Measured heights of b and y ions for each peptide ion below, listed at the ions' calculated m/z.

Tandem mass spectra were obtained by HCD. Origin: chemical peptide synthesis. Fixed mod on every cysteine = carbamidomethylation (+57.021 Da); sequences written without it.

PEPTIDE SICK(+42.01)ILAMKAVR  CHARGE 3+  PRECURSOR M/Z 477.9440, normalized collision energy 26
(175.119 10) = y1
(201.123 90) = b2
(302.684 10) = y5^2+
(338.202 30) = y6^2+
(345.224 30) = y3
(394.744 30) = y7^2+
(451.286 40) = y8^2+
(473.319 20) = y4
(536.339 140) = y9^2+
(604.360 30) = y5
(616.354 999) = y10^2+
(672.896 20) = y11^2+
(675.397 60) = y6
(788.481 80) = y7
(901.565 70) = y8

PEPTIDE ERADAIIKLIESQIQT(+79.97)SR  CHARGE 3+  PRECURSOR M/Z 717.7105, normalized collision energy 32
(175.119 180) = y1
(262.151 270) = y2
(472.215 110) = b4
(505.803 470) = b9^2+
(543.252 130) = b5
(562.345 220) = b10^2+
(656.336 460) = b6
(769.420 999) = b7
(854.983 120) = b15^2+
(897.515 340) = b8
(899.398 220) = y7
(1028.441 170) = y8
(1141.525 220) = y9
(1254.609 100) = y10

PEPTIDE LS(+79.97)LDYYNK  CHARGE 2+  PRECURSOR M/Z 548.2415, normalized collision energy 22
(147.113 220) = y1
(261.156 370) = y2
(281.090 589) = b2
(408.200 50) = y6^2+
(424.219 340) = y3
(509.201 190) = b4
(587.282 579) = y4
(672.264 50) = b5
(702.309 899) = y5
(815.393 999) = y6
(835.327 60) = b6
(949.370 80) = b7
(982.392 859) = y7

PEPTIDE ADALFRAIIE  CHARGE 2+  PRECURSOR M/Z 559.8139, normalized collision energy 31
(148.060 519) = y1
(187.071 280) = b2
(258.108 430) = b3
(261.145 500) = y2
(371.193 60) = b4
(373.203 110) = b7^2+
(601.367 200) = y5
(674.362 120) = b6
(745.399 380) = b7
(748.435 739) = y6
(858.483 999) = b8
(861.519 340) = y7
(932.556 340) = y8
(971.567 320) = b9
(1047.583 50) = y9

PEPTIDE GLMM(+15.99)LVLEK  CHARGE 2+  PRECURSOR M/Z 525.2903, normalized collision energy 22
(147.113 110) = y1
(171.113 190) = b2
(276.155 110) = y2
(302.153 80) = b3
(389.239 220) = y3
(440.238 999) = y7^2+
(449.189 70) = b4
(488.308 130) = y4
(496.780 70) = y8^2+
(562.273 70) = b5
(601.392 150) = y5
(661.341 130) = b6
(748.427 310) = y6
(774.425 70) = b7
(879.468 450) = y7
(903.468 70) = b8